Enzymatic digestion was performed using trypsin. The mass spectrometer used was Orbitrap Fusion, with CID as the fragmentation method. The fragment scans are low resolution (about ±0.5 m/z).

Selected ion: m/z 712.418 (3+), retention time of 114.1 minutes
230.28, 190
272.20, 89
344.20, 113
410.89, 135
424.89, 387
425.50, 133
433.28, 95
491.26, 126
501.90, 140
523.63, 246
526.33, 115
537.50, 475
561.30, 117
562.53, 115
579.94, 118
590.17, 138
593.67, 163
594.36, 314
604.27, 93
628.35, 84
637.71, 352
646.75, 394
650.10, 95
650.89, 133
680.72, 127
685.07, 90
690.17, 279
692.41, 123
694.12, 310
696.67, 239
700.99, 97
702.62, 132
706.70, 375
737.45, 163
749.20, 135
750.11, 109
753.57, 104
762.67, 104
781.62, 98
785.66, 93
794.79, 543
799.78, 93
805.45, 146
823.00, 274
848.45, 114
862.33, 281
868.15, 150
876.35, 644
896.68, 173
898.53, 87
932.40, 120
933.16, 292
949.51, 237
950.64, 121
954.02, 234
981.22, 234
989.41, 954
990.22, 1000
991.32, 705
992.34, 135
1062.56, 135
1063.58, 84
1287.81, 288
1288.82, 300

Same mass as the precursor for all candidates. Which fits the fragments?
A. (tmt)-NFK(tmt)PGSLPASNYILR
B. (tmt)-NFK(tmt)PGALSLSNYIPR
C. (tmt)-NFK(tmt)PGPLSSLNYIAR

Choice B, (tmt)-NFK(tmt)PGALSLSNYIPR.

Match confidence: 0.99
Fragment matches: 876.35 = b12^2, 794.79 = b11^2, 537.50 = b6^2, 424.89 = b3^2, 706.70 = parent-H2O^3, 637.71 = b8^2, 594.36 = b7^2, 694.12 = b9^2, 1287.81 = y12, 862.33 = y7, 823.00 = y13^2, 949.51 = y8, 981.22 = b14^2, 896.68 = y14^2, 737.45 = b10^2, 501.90 = b5^2, 749.20 = y6, 1062.56 = y9, 491.26 = b2, 950.64 = y8 13C, 932.40 = b13^2 or y8-NH3, 848.45 = b3, 344.20 = b1, 785.66 = b11-H2O^2, 685.07 = b9-H2O^2, 272.20 = y2, 628.35 = b8-H2O^2, 1063.58 = y9 13C